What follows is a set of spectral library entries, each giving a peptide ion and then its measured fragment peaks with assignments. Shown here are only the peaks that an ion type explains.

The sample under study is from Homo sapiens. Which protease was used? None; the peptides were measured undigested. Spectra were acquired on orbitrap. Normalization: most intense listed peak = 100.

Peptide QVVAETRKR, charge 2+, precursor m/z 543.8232
• mz[1086.646] = 100 [precursor]
• mz[912.531] = 5 [b8]
• mz[895.505] = 1 [b8-NH3]
• mz[859.516] = 3 [y7]
• mz[842.484] = 3 [y7-NH3]
• mz[760.446] = 3 [y6]
• mz[743.418] = 2 [y6-NH3]
• mz[672.379] = 1 [y5-NH3]
• mz[560.366] = 1 [y4]
• mz[430.260] = 1 [y7 2+]
• mz[280.687] = 1 [y4 2+]
• mz[228.135] = 2 [b2]
• mz[200.140] = 5 [a2]
• mz[175.120] = 8 [y1]
P(correct): 99%

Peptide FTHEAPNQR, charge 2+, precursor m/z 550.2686
• mz[952.463] = 16 [y8]
• mz[934.452] = 4 [y8-H2O]
• mz[851.412] = 100 [y7]
• mz[714.354] = 54 [y6]
• mz[697.333] = 2 [y6-NH3]
• mz[696.346] = 3 [y6-H2O]
• mz[585.313] = 42 [y5]
• mz[541.266] = 5 [precursor-H2O 2+]
• mz[515.223] = 4 [b4]
• mz[514.275] = 25 [y4]
• mz[497.250] = 3 [y4-NH3]
• mz[487.233] = 2 [a4]
• mz[439.195] = 1 [internal THEA]
• mz[417.699] = 1 [y7-NH3 2+]
• mz[386.183] = 8 [b3]
• mz[368.170] = 7 [b3-H2O]
• mz[338.145] = 3 [internal HEA]
• mz[320.136] = 3 [internal HEA-H2O]
• mz[303.178] = 1 [y2]
• mz[267.109] = 12 [internal HE]
• mz[249.124] = 1 [b2]
• mz[249.098] = 4 [internal HE-H2O]
• mz[239.115] = 9 [internal TH]
• mz[221.128] = 5 [a2]
• mz[221.103] = 1 [internal TH-H2O]
• mz[175.119] = 9 [y1]
• mz[158.093] = 1 [y1-NH3]
• mz[120.081] = 9 [imm F]
• mz[110.072] = 32 [imm H]
P(correct): 99%